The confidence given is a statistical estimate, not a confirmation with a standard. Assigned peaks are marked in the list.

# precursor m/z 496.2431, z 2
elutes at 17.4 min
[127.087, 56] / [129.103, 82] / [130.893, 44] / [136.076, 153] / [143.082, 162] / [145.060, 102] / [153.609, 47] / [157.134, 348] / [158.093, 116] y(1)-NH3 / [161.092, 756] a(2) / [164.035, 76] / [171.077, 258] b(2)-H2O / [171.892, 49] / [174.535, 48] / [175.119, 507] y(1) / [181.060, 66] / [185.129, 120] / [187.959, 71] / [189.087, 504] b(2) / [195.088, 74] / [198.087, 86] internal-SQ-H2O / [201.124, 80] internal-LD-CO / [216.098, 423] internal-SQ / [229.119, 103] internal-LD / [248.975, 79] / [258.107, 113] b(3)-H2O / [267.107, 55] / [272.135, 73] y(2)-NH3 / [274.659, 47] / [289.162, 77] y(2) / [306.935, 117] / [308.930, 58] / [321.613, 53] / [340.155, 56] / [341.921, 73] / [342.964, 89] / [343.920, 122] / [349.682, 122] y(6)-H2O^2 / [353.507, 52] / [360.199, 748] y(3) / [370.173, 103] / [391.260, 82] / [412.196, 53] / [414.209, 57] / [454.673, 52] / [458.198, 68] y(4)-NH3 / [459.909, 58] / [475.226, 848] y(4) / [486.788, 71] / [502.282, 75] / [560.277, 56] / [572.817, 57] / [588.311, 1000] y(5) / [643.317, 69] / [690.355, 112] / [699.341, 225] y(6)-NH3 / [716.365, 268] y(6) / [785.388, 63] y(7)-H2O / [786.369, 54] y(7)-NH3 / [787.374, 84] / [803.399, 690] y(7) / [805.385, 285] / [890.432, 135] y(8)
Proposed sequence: TSSQLDANR
Match probability: 0.99
Other possibilities: -
PTMs: none; Elemental formula: C38H66N14O17; Theoretical neutral mass: 990.4730 Da; Precursor mass error: -1.4 ppm; Matched intensity: 68%; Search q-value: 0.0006; Protein match: protein-tyrosine-phosphatase (PTSG_13149, F2USN3); Taxon: Salpingoeca rosetta; Precursor neutral mass: 990.472 Da; Order taken from the database: none

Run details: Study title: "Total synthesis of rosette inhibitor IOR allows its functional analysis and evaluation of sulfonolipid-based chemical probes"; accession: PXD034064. enzyme=trypsin.